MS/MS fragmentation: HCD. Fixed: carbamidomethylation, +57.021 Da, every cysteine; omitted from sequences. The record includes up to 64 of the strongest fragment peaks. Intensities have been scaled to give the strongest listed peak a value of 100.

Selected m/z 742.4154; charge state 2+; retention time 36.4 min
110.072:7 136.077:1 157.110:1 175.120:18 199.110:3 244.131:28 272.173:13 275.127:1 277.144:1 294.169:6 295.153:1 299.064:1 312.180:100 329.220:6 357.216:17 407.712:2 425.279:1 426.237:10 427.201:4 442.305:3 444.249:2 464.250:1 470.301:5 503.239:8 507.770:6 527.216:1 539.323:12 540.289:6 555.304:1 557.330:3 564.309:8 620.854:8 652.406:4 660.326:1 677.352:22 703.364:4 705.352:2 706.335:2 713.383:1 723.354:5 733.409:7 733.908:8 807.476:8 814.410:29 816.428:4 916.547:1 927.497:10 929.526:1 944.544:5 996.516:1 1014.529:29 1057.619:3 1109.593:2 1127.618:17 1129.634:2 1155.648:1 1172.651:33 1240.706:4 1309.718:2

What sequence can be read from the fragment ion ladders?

The precursor sits at m/z 742.4154 with charge 2+, so the neutral mass is 1482.816 Da.

From the C-terminus, the y series, with water plus one proton (19.018) as its origin:
y1 175.120: +156.102 = R
y2 312.180: +137.060 = H
y3 427.201: +115.021 = D
y4 540.289: +113.088 = L/I
y5 677.352: +137.063 = H
y6 814.410: +137.058 = H
y7 927.497: +113.087 = L/I
y8 1014.529: +87.032 = S
y9 1127.618: +113.089 = L/I
y10 1240.706: +113.088 = L/I
Spacing between the final y ion and MH+: 243.12 = a gap consistent with D + K, or G + W, or R + S

b ions: N-terminus first, starting mass one proton (1.007):
b ion 244.131: +243.124 = a gap consistent with D + K, or R + S
b ion 357.216: +113.085 = L/I
b ion 470.301: +113.085 = L/I
b ion 557.330: +87.029 = S
b ion 807.476: +250.146 = a gap consistent with H + L/I
b ion 944.544: +137.068 = H
b ion 1057.619: +113.075 = L/I
b ion 1172.651: +115.032 = D
b ion 1309.718: +137.067 = H
The gap from the last b ion to the whole peptide (MH+, less water) is 156.09, which corresponds to R

Partial sequence: [gap 243.124]LLSLHHLDHR. I and L are not distinguished.

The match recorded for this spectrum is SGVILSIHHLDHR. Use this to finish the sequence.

243.124 Da is SGV, whose residues add up to 243.122.
Peptide mass: 1482.806 Da (calculated).

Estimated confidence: 99%
Peak assignments: 312.180 [y(2)] | 1172.651 [b(11)] | 814.410 [y(6)] | 1014.529 [y(8)] | 244.131 [b(3)] | 677.352 [y(5)] | 175.120 [y(1)] | 357.216 [b(4)] | 1127.618 [y(9)] | 539.323 [b(6)-H2O] | 927.497 [y(7)] | 564.309 [y(9)(2+)] | 503.239 [HHLD internal] | 733.908 [precursor-NH3(2+)] | 807.476 [b(8)] | 620.854 [y(10)(2+)] | 110.072 [H immonium] | 733.409 [precursor-H2O(2+)] | 540.289 [y(4)] | 329.220 [a(4)] | 507.770 [y(8)(2+)] | 294.169 [y(2)-H2O] | 944.544 [b(9)] | 470.301 [b(5)] | 1240.706 [y(10)] | 427.201 [y(3)] | 652.406 [b(7)-H2O] | 1057.619 [b(10)] | 557.330 [b(6)] | 442.305 [a(5)] | 1309.718 [b(12)] | 407.712 [y(6)(2+)] | 1109.593 [y(9)-H2O] | 996.516 [y(8)-H2O] | 275.127 [HH internal] | 660.326 [y(5)-NH3] | 464.250 [y(7)(2+)] | 916.547 [a(9)] | 555.304 [y(9)-H2O(2+)] | 295.153 [y(2)-NH3] | 157.110 [y(1)-H2O]